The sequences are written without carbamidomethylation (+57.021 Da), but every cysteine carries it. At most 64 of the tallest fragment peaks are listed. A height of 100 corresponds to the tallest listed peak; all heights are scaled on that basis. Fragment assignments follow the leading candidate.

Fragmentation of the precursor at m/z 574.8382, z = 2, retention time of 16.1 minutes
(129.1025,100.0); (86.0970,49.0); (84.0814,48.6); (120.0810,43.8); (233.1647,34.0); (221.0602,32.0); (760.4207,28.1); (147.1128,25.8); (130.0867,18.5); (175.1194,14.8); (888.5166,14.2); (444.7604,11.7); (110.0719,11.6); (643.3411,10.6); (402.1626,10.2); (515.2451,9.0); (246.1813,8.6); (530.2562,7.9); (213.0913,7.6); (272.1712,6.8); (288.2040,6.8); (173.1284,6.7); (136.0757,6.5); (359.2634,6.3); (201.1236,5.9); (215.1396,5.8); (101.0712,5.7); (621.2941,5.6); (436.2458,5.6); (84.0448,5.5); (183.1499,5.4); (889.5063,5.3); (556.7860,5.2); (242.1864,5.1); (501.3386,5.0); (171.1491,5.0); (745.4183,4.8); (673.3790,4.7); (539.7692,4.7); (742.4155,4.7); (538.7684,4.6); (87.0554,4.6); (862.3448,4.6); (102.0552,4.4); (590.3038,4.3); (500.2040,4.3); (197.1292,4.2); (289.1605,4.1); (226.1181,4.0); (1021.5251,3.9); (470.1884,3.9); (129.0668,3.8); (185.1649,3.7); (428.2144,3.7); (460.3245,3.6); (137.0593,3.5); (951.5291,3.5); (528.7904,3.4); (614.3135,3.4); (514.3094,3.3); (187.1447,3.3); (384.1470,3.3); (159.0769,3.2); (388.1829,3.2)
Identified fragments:
- y1-H2O, 129.1025
- imm(L/I), 86.0970
- imm(K-NH3), 84.0814
- imm(F), 120.0810
- a2, 233.1647
- y8, 760.4207
- y1, 147.1128
- y1-NH3, 130.0867
- y9, 888.5166
- y9++, 444.7604
- y2, 246.1813
- y3, 359.2634
- y9-NH3++, 436.2458
- y5, 501.3386
- y8-H2O, 742.4155
- int KSGD, 388.1829
Candidate peptides:
1. FLKSGDAALVK (99%)
Monoisotopic mass: 1147.6601 Da
Share of listed intensity explained: 59%
Bond coverage: 6 of 10
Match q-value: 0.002
From protein: Elongation factor 1-alpha (TEF1, P02994)
Residues: 391-401
Species: Saccharomyces cerevisiae
Neutral mass: 1147.662 Da

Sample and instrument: The sample under study is from Saccharomyces cerevisiae. Sample details: strain: BY4741; material: anti-HA immunoprecipitate of cell lysate; genotype: wild type; treatment: anti-HA immunoprecipitation; medium: YPD; extract: in-gel tryptic digest. The peptides come from proteins digested with trypsin. Recorded with HCD fragmentation (instrument: Q Exactive HF).